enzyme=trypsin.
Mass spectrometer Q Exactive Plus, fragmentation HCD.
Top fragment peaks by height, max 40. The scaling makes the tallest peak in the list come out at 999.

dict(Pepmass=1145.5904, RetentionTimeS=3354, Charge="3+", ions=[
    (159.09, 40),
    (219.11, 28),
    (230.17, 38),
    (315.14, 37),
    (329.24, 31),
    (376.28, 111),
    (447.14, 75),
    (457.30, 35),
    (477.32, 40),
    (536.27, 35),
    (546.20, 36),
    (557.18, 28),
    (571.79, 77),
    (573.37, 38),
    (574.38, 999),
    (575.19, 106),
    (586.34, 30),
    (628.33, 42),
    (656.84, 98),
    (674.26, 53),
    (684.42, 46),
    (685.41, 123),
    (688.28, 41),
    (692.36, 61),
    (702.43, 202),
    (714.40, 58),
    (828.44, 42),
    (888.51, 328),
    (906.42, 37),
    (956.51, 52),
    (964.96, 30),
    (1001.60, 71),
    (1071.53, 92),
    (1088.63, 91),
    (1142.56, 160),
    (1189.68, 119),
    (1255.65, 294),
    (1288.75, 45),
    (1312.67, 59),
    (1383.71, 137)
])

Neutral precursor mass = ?
The neutral mass is 3433.749 Da, from (m/z − 1.00728) × 3.

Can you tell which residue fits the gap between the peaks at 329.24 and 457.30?
That is a gap of 128.06, so it matches glutamine (Q) (residue mass 128.06).

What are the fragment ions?
- 159.09: imm. W
- 219.11: int FA
- 230.17: intact tag
- 315.14: int WQ
- 329.24: b(1)
- 376.28: y(1)
- 447.14: int SDED
- 457.30: b(2)
- 477.32: y(2)
- 574.38: y(3)
- 586.34: b(3)
- 684.42: y(4)-H2O
- 685.41: y(4)-NH3
- 702.43: y(4)
- 714.40: b(4)
- 828.44: b(5)
- 888.51: y(5)
- 1001.60: y(6)
- 1071.53: b(7)
- 1088.63: y(7)
- 1142.56: b(8)
- 1189.68: y(8)
- 1255.65: b(9)
- 1288.75: y(9)
- 1312.67: b(10)
- 1383.71: b(11)

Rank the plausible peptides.
[TMT6plex]-VQEQNQDALGASDEDVFAVTSLWQPTK[TMT6plex]
How sure: high

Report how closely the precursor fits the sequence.
The theoretical value, m/z 1145.5875, yields a relative error of +2.5 ppm.